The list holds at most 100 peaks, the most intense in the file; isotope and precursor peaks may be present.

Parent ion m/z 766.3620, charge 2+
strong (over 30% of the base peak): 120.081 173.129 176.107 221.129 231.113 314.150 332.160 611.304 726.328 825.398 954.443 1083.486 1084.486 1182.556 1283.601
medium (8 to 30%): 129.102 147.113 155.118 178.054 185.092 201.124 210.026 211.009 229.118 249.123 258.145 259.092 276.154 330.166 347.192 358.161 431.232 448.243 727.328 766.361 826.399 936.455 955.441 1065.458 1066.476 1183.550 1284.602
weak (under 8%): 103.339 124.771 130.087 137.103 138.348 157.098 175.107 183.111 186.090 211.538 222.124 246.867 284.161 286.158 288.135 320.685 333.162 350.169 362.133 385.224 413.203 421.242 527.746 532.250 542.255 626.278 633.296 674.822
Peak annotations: y1 +K at 147.11; y2 +E at 276.15; y3 +A at 347.19; y4 +T at 448.24; y5 +Y at 611.30; y6 +D at 726.33; y7 +V at 825.40; y7(2+) at 413.20; y8 +E at 954.44; y9 +E at 1083.49; y10 +V at 1182.56; y11 +T at 1283.60; b2 +FT at 249.12; b3 +T at 350.17; y1-18 at 129.10; y1-17 at 130.09; y2-18 at 258.15; y3-17 at 330.17; y11-18(2+) at 633.30; b2-18 at 231.11; b3-18 at 332.16; b4-18 at 431.23; b9-18 at 1066.48; a2 at 221.13; parent(2+) at 766.36; int. TV-28 at 173.13; int. TV-18 at 183.11; int. TV at 201.12; int. VE at 229.12; int. EE at 259.09; int. VEE at 358.16; Imm-F at 120.08; b3-18+i at 333.16; y6+i at 727.33; y7+i at 826.40; y8+i at 955.44; y9+i at 1084.49; y10+i at 1183.55; y11+i at 1284.60
Candidate peptides:
* FTTVEEVDYTAEK	0.99
Modified residues: none
Elemental formula: C68H102N14O26
Calculated monoisotopic mass: 1530.7090 Da
Precursor error: +0.3 ppm
Share of listed intensity explained: 78%
Bonds covered: 11 of 12
Precursor neutral mass: 1530.709 Da

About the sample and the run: The proteins had been digested by trypsin. The mass spectrometer used was Q Exactive, with HCD as the fragmentation method.